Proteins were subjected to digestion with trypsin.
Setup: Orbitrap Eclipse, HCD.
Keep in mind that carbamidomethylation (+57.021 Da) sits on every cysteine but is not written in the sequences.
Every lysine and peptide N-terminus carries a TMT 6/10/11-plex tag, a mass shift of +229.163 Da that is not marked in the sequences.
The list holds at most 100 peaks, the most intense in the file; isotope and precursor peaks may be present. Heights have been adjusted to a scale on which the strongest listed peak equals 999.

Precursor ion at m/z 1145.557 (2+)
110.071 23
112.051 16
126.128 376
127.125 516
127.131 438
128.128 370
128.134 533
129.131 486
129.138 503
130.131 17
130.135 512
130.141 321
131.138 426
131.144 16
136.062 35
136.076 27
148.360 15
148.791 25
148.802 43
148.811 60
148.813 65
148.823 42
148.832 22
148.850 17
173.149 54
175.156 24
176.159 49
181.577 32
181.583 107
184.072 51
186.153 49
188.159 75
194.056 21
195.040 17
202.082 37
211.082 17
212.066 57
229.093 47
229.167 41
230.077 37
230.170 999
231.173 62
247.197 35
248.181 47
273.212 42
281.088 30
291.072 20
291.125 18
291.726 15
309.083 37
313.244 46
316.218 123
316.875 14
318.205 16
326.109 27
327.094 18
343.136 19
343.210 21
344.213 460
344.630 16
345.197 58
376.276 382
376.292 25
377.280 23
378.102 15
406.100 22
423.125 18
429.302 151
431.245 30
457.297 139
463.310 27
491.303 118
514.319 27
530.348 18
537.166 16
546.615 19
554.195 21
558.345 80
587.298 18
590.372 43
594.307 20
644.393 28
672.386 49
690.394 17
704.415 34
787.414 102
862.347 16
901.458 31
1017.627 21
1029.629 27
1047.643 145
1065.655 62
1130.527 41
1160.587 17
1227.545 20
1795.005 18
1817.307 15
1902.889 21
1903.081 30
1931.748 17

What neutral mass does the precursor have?
Neutral mass: 2289.099 Da; formula: (m/z − 1.00728) × 2.

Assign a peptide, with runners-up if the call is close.
- NITNDNNDNNNNNVDK (99%)

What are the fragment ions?
230.170 is tag ion | 128.134 is reporter | 127.125 is reporter | 130.135 is reporter | 129.138 is reporter | 129.131 is reporter | 344.213 is b1 | 127.131 is reporter | 131.138 is reporter | 376.276 is y1 | 126.128 is reporter | 128.128 is reporter | 130.141 is reporter | 429.302 is a2 | 457.297 is b2 | 316.218 is a1 | 491.303 is y2 | 787.414 is b5 | 558.345 is b3 | 231.173 is tag ion M+1 | 672.386 is b4 | 590.372 is y3 | 1130.527 is b8 | 704.415 is y4 | 901.458 is b6 | 644.393 is a4 | 377.280 is y1 M+1 | 1227.545 is b9-NH3 | 343.136 is int. NNN | 530.348 is a3 | 130.131 is reporter | 1160.587 is y8 | 131.144 is reporter

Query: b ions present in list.
b1, b2, b3, b4, b5, b6 and b8.

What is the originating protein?
histone acetyltransferase (PF3D7_0823300, Q8IB67), residues 927 to 942.

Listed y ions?
y1, y2, y3, y4 and y8.